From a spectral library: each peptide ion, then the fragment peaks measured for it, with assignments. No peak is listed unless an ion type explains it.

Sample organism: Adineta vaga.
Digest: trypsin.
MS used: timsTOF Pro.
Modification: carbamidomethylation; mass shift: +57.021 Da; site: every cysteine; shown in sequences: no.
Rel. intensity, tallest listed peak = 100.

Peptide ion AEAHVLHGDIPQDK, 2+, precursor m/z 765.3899
	1043.521	35 b10
	1022.510	18 y9
	930.440	46 b9
	909.440	21 y8
	756.369	42 precursor-18^2
	665.348	68 y12^2
	629.826	13 y11^2
	621.336	42 b6
	508.254	64 b5
	487.249	100 y4
	480.256	26 a5
	409.184	13 b4
	341.144	16 PQD internal
Estimated probability: 99%

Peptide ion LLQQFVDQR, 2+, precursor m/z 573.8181
	1034.543	11 y8 iso1
	1033.547	8 y8
	920.459	99 y7
	903.431	37 y7-17
	902.451	12 y7-18
	792.398	94 y6
	775.382	26 y6-17
	664.341	100 y5
	647.321	6 y5-17
	630.360	11 b5
	602.365	4 a5
	517.275	66 y4
	490.229	7 QFVD internal
	483.293	7 b4
	451.730	46 y7-18^2
	418.207	31 y3
	370.207	9 LQQ internal
	362.174	4 FVD internal
	355.236	11 b3
	303.178	50 y2
	286.149	6 y2-17
	227.175	5 b2
Estimated probability: 99%

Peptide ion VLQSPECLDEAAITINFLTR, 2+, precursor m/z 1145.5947
	1476.807	6 y13
	1426.688	18 b13
	1363.718	12 y12
	1242.578	9 b11
	1171.530	5 b10
	1137.086	43 precursor-17^2
	1136.591	10 precursor-18^2
	1048.610	24 y9
	1042.481	12 b9
	1039.516	33 y18^2
	1031.014	6 y18-17^2
	977.581	17 y8
	975.490	33 y17^2
	932.473	52 y16^2 iso1
	931.969	35 y16^2
	927.461	23 b8
	910.446	6 b8-17
	909.438	5 b8-18
	864.493	100 y7
	814.374	8 b7
	763.444	17 y6
	744.285	5 PECLDE internal
	654.348	19 b6
	650.361	56 y5
	536.321	6 y4
	508.269	4 b5-17
	428.252	27 b4
	410.241	6 b4-18
	389.252	17 y3
	341.219	23 b3
Estimated probability: 99%

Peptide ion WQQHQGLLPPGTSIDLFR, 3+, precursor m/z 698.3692
	1102.588	16 y10
	1084.582	2 y10-18
	1005.538	30 y9
	991.513	46 b8
	974.477	4 b8-17
	963.515	5 a8
	908.482	7 y8
	878.428	16 b7
	851.464	4 y7
	850.431	2 a7
	834.437	2 y7-17
	765.348	2 b6
	750.413	4 y6
	737.352	2 a6
	708.323	6 b5
	663.385	4 y5
	608.342	2 y11^2
	580.267	2 b4
	551.799	100 y10^2
	550.301	4 y4
	544.788	6 b9^2
	542.795	3 y10-18^2
	503.277	2 y9^2
	439.712	3 b7^2
	435.279	4 y3
	290.637	2 b4^2
Estimated probability: 99%